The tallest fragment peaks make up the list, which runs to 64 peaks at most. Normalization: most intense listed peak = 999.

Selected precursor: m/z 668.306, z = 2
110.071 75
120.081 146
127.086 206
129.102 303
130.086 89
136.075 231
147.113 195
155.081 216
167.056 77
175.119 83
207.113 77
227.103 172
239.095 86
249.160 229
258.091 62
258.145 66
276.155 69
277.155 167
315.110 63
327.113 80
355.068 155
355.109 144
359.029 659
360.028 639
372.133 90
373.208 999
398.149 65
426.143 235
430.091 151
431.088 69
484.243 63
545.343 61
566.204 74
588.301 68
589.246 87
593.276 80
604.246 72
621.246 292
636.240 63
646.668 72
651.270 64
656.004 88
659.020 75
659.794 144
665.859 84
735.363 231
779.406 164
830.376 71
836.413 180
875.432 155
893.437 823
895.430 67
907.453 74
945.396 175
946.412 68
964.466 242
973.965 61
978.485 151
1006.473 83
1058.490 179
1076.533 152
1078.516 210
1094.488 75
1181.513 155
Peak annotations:
| m/z | ion |
|---|---|
| 147.113 | y1 +K |
| 276.155 | y2 +E |
| 373.208 | y3 +P |
| 588.301 | y5 +SQ |
| 735.363 | y6 +F |
| 836.413 | y7 +T |
| 893.437 | y8 +G |
| 964.466 | y9 +A |
| 1078.516 | y10 +N |
| 258.091 | b2 +PC(cam) |
| 372.133 | b3 +N |
| 129.102 | y1-H2O |
| 130.086 | y1-NH3 |
| 258.145 | y2-H2O |
| 484.243 | y4-NH3 |
| 875.432 | y8-H2O |
| 355.109 | b3-NH3 |
| 426.143 | b4-NH3 |
| 945.396 | b9-H2O |
| 659.794 | precursor-NH3++ |
| 227.103 | int PE |
| 120.081 | imm(F) |
Ranked matches:
- PC(cam)NAGTFSQPEK [99%]
PTMs: carbamidomethylation on C2
Chemical formula: C56H86N16O20S
Monoisotopic mass: 1334.5925 Da
Backbone bonds with an ion: 9 of 11
Protein match: Mitotic checkpoint protein BUB3 (BUB3, O43684)
Residues: 128-139
Species: Homo sapiens

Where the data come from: Sample origin: Homo sapiens. Note that fragmentation was by HCD.